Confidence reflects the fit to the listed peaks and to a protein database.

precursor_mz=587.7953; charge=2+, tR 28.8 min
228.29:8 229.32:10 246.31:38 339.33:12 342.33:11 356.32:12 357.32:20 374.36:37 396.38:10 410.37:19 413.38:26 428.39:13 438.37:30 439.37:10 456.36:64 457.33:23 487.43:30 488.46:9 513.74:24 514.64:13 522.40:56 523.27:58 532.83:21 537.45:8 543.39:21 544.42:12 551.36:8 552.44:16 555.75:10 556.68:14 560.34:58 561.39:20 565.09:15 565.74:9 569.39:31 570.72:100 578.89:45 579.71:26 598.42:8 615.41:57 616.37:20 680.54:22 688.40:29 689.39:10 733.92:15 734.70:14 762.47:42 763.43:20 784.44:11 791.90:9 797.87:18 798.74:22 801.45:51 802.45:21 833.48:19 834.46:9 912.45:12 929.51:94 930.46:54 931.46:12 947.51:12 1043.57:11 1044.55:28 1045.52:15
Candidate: GGLNAM(ox)QLQNL
Estimated confidence: 99%
Formula: C48H83N15O17S
Monoisotopic mass: 1173.5812 Da
Bonds covered: 8 of 10
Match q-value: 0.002
Protein: CUGBP Elav-like family member 1 (CELF1, Q92879)
Measured neutral mass: 1173.576 Da
Cleavage: one end was not made by the enzyme
Residues whose order the peaks leave open: G1-L3
Ion assignments: b9 (929.51), b6 (560.34), y5 (615.41), b9+i (930.46), b8 (801.45), p-H2O(2+) (578.89), y6 (762.47), y2 (246.31), y3 (374.36), y4 (487.43), b7 (688.40), b5 (413.38), b6-NH3 (543.39), b8+i (802.45), b6+i (561.39), y5+i (616.37), y6+i (763.43), y7 (833.48), b9-NH3 (912.45), y8 (947.51), y3-H2O (356.32), b4 (342.33), b10 (1043.57), b8-NH3 (784.44), b7+i (689.39), y7+i (834.46), y4+i (488.46), y5-NH3 (598.42)

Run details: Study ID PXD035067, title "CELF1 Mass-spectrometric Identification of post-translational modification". The sample is from Homo sapiens. GFP-trap immunoprecipitation of GFP-CELF1, SDS-PAGE gel excision (50-120 kDa), trypsin or chymotrypsin digestion; nano-LC C18 45 min gradient, Orbitrap Fusion Lumos DDA top 30, CID ion trap MS/MS; Mascot search with phospho and GlyGly modifications. Sample details: strain: MCF-10A; material: cells, GFP-CELF1 immunoprecipitate gel band; genotype: overexpression of GFP-tagged wild-type CELF1; extract: chymotrypsin digest. Digestion enzyme: chymotrypsin. Instrument and fragmentation method: Orbitrap Fusion Lumos, CID. The fragment scans are low resolution (about ±0.5 m/z).